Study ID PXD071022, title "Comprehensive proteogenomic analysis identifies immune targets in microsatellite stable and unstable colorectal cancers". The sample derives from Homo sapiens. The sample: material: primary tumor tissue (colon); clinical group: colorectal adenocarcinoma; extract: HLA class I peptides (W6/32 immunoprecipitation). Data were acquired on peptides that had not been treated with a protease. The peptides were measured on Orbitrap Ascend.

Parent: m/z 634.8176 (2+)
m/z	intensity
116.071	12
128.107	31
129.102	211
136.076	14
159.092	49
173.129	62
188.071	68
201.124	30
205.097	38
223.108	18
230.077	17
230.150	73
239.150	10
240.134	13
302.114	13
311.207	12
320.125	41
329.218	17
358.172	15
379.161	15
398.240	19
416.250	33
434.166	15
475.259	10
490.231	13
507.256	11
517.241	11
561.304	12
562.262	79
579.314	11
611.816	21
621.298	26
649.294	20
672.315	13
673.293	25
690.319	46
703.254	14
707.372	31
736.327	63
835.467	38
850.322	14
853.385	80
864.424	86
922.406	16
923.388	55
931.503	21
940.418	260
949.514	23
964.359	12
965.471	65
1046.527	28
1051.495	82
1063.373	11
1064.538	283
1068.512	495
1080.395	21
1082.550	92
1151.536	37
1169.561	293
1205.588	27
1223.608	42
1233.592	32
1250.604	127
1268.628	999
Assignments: y1 = 205.097, y2 = 320.125, y3 = 434.166, y4 = 562.262, y5 = 690.319, y6 = 853.385, y7 = 940.418, y8 = 1068.512, y9 = 1169.561, b2 = 201.124, b3 = 329.218, b4 = 416.250, b5 = 579.314, b6 = 707.372, b7 = 835.467, b8 = 949.514, b8(2+) = 475.259, b9 = 1064.538, y2-H2O = 302.114, y5-H2O = 672.315, y5-NH3 = 673.293, y7-H2O = 922.406, y7-NH3 = 923.388, b3-H2O = 311.207, b4-H2O = 398.240, b5-H2O = 561.304, b8-H2O = 931.503, b9-H2O = 1046.527, a2 = 173.129, precursor = 1268.628, ND internal = 230.077, TK internal = 230.150, KND internal = 358.172, SYQ internal = 379.161, KSYQ internal = 507.256, immonium Y = 136.076, immonium W = 159.092
Peptide candidates:
1. VTKSYQKNDW [99%]
Modifications: none; Molecular formula: C57H85N15O18; Theoretical neutral mass: 1267.6197 Da; Explained intensity: 74%; Cleavages seen: 9 of 9; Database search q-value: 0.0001; Stretches of unproven order: none